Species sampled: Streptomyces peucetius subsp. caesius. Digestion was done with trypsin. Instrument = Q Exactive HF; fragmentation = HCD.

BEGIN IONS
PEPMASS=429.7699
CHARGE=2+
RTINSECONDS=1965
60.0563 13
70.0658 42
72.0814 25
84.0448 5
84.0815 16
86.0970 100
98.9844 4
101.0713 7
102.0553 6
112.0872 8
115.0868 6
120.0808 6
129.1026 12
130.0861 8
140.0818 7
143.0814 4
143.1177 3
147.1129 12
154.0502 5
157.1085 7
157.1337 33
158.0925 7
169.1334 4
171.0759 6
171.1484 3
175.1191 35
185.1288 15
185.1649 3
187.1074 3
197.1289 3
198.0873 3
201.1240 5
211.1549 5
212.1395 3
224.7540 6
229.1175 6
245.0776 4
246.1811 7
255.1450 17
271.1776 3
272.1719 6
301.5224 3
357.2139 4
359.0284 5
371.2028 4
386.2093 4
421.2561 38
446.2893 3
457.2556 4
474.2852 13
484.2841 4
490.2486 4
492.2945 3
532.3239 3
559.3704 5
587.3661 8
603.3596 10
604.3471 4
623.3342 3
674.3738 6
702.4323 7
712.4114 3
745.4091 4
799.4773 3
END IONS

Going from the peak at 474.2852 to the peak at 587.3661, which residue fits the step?
Gap of 113.0809 observed, consistent with residue mass 113.0841 for leucine or isoleucine (L/I).

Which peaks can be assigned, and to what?
- y1 +R, 175.1191
- y2 +P, 272.1719
- y4 +FL, 532.3239
- y5 +A, 603.3596
- y6 +V, 702.4323
- b4, 474.2852
- b5 +L, 587.3661
- y1-H2O, 157.1085
- y1-NH3, 158.0925
- y2-NH3, 255.1450
- b4-NH3, 457.2556
- a4, 446.2893
- a5, 559.3704
- precursor-NH3^2, 421.2561
- immonium P, 70.0658
- immonium V, 72.0814
- immonium L/I, 86.0970
- immonium R-NH3, 112.0872
- immonium F, 120.0808

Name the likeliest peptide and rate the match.
RVAFLPR (99%)

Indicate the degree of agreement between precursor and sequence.
That is an error of +2.0 ppm, since the calculated m/z is 429.7691.

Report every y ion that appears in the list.
y1, y2, y4, y5 and y6.

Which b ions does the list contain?
b4 and b5.

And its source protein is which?
Purine nucleoside phosphorylase (OGH68_15030, A0ABY6IA96), residues 56 to 62.